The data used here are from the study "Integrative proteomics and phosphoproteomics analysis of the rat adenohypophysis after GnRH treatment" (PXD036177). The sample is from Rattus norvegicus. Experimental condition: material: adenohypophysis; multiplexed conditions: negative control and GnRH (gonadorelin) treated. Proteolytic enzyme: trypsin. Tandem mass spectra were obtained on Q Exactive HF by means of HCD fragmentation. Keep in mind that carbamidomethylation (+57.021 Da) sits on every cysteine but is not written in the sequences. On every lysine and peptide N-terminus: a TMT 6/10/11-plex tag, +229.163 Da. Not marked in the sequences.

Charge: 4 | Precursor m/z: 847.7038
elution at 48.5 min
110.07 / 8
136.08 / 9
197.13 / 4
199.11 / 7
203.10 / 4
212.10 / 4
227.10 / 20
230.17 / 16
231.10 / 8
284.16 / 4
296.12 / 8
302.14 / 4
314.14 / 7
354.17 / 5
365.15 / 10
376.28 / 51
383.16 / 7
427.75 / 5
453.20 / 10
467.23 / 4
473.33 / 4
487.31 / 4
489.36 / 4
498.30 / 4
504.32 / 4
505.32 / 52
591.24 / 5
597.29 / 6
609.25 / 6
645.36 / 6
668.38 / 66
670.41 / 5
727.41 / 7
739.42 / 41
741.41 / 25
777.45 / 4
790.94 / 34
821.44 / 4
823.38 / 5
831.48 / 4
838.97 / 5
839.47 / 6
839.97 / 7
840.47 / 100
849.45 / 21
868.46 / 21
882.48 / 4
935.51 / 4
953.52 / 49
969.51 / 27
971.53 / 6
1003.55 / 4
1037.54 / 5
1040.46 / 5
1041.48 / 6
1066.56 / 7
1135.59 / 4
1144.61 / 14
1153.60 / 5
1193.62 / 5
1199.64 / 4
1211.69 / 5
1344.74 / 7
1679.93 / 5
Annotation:
840.47,b15++
668.38,y3
505.32,y2
376.28,y1
953.52,b17++
739.42,y4
790.94,b14++
969.51,y6
741.41,b13++
868.46,y5
227.10,internal PE
230.17,intact tag
1144.61,b21-H2O++
453.20,internal PEPE
136.08,Imm-Y
110.07,Imm-H
296.12,internal PES-H2O
231.10,internal TE
1066.56,b19++
199.11,internal PE-CO
314.14,internal PES
1344.74,b12
1153.60,b21++
1679.93,b15
670.41,b6
302.14,internal TEA
487.31,y2-H2O
203.10,internal TT
1003.55,b9
197.13,internal VP
Best match: AALAGGTTMIIDHVVPEPESSLTEAYEK (very strong, 99%)
Modified residues: only the fixed ones
Formula: C144[13C]8H245N33[15N]2O49S
Calculated monoisotopic mass: 3386.7685 Da
Error: +5.2 ppm
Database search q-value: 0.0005
Source protein: Dihydropyrimidinase-related protein 3 (Dpysl3, Q62952)
Residues: 95-122
Taxon: Rattus norvegicus
Order not shown by the fragments: A1-G6, T7-M9, I10-D12, P16-E17, P18-E19